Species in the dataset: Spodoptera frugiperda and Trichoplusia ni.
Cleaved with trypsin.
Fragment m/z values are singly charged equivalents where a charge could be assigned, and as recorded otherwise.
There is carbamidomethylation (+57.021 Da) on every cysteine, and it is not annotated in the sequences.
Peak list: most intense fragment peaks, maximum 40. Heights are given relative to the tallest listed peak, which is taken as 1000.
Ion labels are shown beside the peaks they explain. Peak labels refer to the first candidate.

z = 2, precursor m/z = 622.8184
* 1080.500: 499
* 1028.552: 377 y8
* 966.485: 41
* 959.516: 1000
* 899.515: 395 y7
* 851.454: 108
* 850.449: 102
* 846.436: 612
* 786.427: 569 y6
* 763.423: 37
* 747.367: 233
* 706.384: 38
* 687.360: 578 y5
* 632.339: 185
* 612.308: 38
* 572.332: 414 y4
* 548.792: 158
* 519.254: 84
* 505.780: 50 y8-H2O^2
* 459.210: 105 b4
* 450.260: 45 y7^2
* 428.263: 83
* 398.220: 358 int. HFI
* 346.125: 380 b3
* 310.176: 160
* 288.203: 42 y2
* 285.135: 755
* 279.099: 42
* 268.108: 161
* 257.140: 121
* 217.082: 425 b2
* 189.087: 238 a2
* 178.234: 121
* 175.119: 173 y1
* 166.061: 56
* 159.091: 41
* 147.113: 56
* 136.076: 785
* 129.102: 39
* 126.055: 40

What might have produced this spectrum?
SEELVDHFIR
Probability correct: 0.99

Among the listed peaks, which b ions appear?
b2, b3 and b4.